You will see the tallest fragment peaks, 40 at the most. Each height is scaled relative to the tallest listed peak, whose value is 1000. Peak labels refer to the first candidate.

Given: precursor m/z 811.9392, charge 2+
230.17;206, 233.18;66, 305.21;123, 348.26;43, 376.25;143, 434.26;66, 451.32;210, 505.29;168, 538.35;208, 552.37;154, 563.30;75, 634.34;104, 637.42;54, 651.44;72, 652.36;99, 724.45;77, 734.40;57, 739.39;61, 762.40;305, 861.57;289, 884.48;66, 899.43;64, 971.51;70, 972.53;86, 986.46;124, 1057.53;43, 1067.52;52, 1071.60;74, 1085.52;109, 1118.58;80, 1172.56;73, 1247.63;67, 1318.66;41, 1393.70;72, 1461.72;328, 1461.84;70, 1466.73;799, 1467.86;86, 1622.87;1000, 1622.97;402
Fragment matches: 305.21 -> cleaved tag, 348.26 -> a1+, 376.25 -> b1+, 451.32 -> y1+, 505.29 -> b2+, 538.35 -> y2+, 637.42 -> y3+, 652.36 -> b3+, 724.45 -> y4+, 739.39 -> b4+, 884.48 -> y5+, 899.43 -> b5+, 971.51 -> y6+, 986.46 -> b6+, 1057.53 -> a7+, 1067.52 -> b7-H2O+, 1085.52 -> b7+, 1118.58 -> y7+, 1172.56 -> b8+, 1247.63 -> y8+, 1622.87 -> precursor+
Assignment: (tmtpro)-AEFSC(cam)SVSK(tmtpro)
Est. probability: 0.99
Also possible: nothing close
Chemical formula: C58[13C]14H117N13[15N]4O22S | Calculated mass: 1621.8631 Da | Error: +0.5 ppm | Intensity explained: 47% | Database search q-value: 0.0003 | Source protein: Titin (TTN, A0A9F5I8Y1) | Taxon: Python bivittatus | Measured neutral mass: 1621.864 Da | Stretches of unproven order: none

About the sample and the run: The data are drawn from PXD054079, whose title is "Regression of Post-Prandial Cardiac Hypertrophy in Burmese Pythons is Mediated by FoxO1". Taxon: Python bivittatus. Sample details: material: heart ventricle tissue; mixed: pooled feeding timepoints (TMT multiplex). Proteolytic enzyme: trypsin. The instrument was Q Exactive HF-X. Fragment m/z values are singly charged equivalents where a charge could be assigned, and as recorded otherwise.